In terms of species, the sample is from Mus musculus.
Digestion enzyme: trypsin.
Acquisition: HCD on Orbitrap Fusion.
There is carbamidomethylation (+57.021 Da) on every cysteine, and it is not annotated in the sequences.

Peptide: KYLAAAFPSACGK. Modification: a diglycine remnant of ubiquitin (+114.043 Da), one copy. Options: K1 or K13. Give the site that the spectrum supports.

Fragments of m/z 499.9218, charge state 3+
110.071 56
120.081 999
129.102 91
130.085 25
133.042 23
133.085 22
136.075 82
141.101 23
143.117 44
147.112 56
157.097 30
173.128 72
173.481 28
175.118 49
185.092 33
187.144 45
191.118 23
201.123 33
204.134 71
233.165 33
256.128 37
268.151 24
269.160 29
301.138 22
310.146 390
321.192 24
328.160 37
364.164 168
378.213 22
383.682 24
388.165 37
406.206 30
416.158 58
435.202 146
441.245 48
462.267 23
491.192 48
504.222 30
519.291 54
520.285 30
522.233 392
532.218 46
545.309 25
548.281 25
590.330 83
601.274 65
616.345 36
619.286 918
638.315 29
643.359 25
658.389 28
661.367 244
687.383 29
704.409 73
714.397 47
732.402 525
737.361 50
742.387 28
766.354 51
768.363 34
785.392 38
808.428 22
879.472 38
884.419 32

The modification is on K1: K[GG]YLAAAFPSACGK. Localization to K1 is in line with y5 at 522.233, y6 at 619.286 and b6 at 732.402; localization to K13 is not.

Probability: 99%
Peak assignments:
imm(F): 120.081
y1-H2O: 129.102
y1-NH3: 130.085
imm(C(cam)): 133.042
imm(Y): 136.075
y1: 147.112
int PS-CO: 157.097
int PS: 185.092
y2: 204.134
int PSA: 256.128
y6-H2O²⁺: 301.138
y6²⁺: 310.146
y3: 364.164
a2: 378.213
y7²⁺: 383.682
b2: 406.206
int PSAC: 416.158
y4: 435.202
y5-H2O: 504.222
b3: 519.291
y5: 522.233
b4: 590.330
y6-H2O: 601.274
y6: 619.286
b5-H2O: 643.359
b5: 661.367
a6: 704.409
b6-H2O: 714.397
b6: 732.402
y7: 766.354
b7: 879.472